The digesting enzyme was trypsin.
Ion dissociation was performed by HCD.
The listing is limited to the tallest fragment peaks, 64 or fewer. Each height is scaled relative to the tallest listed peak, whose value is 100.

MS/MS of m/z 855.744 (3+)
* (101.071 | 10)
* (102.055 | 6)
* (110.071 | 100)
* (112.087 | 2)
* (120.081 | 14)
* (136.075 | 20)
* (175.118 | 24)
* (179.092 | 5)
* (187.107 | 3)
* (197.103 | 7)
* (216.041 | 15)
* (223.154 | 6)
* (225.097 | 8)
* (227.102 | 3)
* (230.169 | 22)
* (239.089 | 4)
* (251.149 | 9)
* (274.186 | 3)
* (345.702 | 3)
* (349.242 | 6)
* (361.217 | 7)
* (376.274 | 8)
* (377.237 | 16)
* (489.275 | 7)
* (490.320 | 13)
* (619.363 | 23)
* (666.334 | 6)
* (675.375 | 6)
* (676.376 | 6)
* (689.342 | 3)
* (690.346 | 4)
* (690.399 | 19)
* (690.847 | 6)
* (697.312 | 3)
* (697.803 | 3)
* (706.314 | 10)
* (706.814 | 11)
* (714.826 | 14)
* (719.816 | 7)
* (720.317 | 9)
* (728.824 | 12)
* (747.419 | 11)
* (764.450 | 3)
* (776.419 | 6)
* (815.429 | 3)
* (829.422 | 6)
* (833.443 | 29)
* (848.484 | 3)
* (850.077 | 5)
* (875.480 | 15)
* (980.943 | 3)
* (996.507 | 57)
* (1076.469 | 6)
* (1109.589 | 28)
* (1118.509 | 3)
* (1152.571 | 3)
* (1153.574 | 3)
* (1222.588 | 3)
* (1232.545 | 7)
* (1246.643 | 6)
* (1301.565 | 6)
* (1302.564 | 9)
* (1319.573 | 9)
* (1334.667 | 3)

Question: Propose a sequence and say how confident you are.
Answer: [+229.1629]-FIEAGQY[+79.9663]NSHLYGTSVQSVR, high, 99%

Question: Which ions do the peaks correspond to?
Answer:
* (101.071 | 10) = Q immonium
* (102.055 | 6) = E immonium
* (110.071 | 100) = H immonium
* (112.087 | 2) = R-NH3 immonium
* (120.081 | 14) = F immonium
* (136.075 | 20) = Y immonium
* (175.118 | 24) = y1
* (179.092 | 5) = n/a
* (187.107 | 3) = internal SV
* (197.103 | 7) = internal SH-CO
* (216.041 | 15) = Y(ph) immonium
* (223.154 | 6) = internal HL-CO
* (225.097 | 8) = internal SH
* (227.102 | 3) = n/a
* (230.169 | 22) = whole tag
* (239.089 | 4) = n/a
* (251.149 | 9) = internal HL
* (274.186 | 3) = y2
* (345.702 | 3) = n/a
* (349.242 | 6) = a1
* (361.217 | 7) = y3
* (376.274 | 8) = n/a
* (377.237 | 16) = b1
* (489.275 | 7) = y4
* (490.320 | 13) = b2
* (619.363 | 23) = b3
* (666.334 | 6) = n/a
* (675.375 | 6) = y6
* (676.376 | 6) = n/a
* (689.342 | 3) = n/a
* (690.346 | 4) = n/a
* (690.399 | 19) = b4
* (690.847 | 6) = n/a
* (697.312 | 3) = n/a
* (697.803 | 3) = n/a
* (706.314 | 10) = n/a
* (706.814 | 11) = n/a
* (714.826 | 14) = n/a
* (719.816 | 7) = b10-H2O^2
* (720.317 | 9) = b10-NH3^2
* (728.824 | 12) = b10^2
* (747.419 | 11) = b5
* (764.450 | 3) = n/a
* (776.419 | 6) = y7
* (815.429 | 3) = y8-H2O
* (829.422 | 6) = n/a
* (833.443 | 29) = y8
* (848.484 | 3) = n/a
* (850.077 | 5) = prec-NH3^3
* (875.480 | 15) = b6
* (980.943 | 3) = b15-NH3^2
* (996.507 | 57) = y9
* (1076.469 | 6) = n/a
* (1109.589 | 28) = y10
* (1118.509 | 3) = b7
* (1152.571 | 3) = n/a
* (1153.574 | 3) = n/a
* (1222.588 | 3) = n/a
* (1232.545 | 7) = b8
* (1246.643 | 6) = y11
* (1301.565 | 6) = b9-H2O
* (1302.564 | 9) = b9-NH3
* (1319.573 | 9) = b9
* (1334.667 | 3) = n/a